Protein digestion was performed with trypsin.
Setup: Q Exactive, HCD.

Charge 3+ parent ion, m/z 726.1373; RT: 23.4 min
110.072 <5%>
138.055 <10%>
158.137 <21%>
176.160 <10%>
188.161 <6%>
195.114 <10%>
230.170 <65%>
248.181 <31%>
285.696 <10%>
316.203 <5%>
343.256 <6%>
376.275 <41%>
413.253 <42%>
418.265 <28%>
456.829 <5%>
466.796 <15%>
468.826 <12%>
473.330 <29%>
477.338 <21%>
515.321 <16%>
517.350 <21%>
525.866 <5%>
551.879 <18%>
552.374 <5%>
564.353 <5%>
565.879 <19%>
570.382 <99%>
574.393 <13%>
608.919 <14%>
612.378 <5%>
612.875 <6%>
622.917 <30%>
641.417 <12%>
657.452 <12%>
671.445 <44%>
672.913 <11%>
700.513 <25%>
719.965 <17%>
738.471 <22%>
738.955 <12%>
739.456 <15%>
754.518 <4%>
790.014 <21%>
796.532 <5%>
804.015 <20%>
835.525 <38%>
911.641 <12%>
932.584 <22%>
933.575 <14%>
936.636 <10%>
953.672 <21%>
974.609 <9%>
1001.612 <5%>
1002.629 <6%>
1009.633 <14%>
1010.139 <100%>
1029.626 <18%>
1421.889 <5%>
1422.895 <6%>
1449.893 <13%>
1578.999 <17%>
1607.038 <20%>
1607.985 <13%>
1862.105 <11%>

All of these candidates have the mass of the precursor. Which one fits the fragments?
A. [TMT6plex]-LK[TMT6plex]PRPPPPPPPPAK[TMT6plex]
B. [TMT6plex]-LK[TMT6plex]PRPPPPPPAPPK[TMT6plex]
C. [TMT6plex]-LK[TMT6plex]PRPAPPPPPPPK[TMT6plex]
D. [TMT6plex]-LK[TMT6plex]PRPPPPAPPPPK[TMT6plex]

Option B: [TMT6plex]-LK[TMT6plex]PRPPPPPPAPPK[TMT6plex].

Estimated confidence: very high
Labelled peaks: 195.114 (int(PP)), 230.170 (whole tag), 285.696 (y3^2), 343.256 (b1), 376.275 (y1), 418.265 (y6^2), 466.796 (y7^2), 468.826 (b4-17^2), 473.330 (y2), 477.338 (b4^2), 515.321 (y8^2), 517.350 (b5-17^2), 525.866 (b5^2), 552.374 (y3-18), 565.879 (b6-17^2), 570.382 (y3), 574.393 (b6^2), 612.378 (y10^2), 612.875 (y10^2 iso1), 622.917 (b7^2), 641.417 (y4), 671.445 (b8^2), 700.513 (b2), 719.965 (b9^2), 738.471 (y5), 738.955 (y12^2), 739.456 (y12^2 iso1), 804.015 (b11^2), 835.525 (y6), 932.584 (y7), 936.636 (b4-17), 953.672 (b4), 1029.626 (y8), 1421.889 (b9-17), 1422.895 (b9-17 iso1), 1607.038 (b11)